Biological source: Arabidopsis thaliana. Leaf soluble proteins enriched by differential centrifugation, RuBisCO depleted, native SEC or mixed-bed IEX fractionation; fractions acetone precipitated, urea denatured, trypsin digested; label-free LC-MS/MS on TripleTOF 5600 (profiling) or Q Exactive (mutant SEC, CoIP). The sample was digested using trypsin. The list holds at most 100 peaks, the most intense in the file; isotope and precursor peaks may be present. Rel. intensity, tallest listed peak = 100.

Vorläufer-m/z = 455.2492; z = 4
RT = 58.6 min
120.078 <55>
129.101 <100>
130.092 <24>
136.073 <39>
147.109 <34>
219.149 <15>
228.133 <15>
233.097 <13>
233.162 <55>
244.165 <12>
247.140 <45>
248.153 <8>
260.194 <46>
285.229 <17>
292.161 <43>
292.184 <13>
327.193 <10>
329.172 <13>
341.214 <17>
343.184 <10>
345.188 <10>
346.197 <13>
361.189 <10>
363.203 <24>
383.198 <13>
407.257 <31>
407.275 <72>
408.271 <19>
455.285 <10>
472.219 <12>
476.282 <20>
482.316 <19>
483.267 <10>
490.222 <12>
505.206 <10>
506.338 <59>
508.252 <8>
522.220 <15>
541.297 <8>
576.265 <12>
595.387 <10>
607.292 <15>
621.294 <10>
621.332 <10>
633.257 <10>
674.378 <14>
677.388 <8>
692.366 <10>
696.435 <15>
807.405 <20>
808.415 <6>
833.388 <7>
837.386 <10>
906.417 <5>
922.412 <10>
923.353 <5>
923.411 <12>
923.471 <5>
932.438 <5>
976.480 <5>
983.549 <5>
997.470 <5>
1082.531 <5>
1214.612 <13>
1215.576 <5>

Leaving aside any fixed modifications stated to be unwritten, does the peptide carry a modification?
Modifications to report: none.

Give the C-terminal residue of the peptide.
K, lysine.

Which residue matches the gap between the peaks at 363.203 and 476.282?
Here the gap is 113.079, a match for leucine or isoleucine (L/I) with its residue mass of 113.084.

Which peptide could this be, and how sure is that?
YKALSEKYDDVVFLK - high

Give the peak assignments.
129.101: y1-H2O, 260.194: y2, 292.161: b2, 345.188: b3-H2O, 363.203: b3, 476.282: b4, 483.267: b8-H2O++, 506.338: y4, 522.220: int(KYDD), 607.292: b10++, 692.366: b6

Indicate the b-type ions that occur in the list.
b2, b3, b4, b6 and b10.

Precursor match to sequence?
The calculated m/z equals 455.2476; accordingly, the error equals +3.6 ppm.

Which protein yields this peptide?
Thioredoxin F1, chloroplastic (At3g02730, Q9XFH8), residues 109 to 123; the same sequence is also encoded elsewhere (other genes: 1).

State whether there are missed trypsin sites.
Count: 2. Location: after K2 and K7.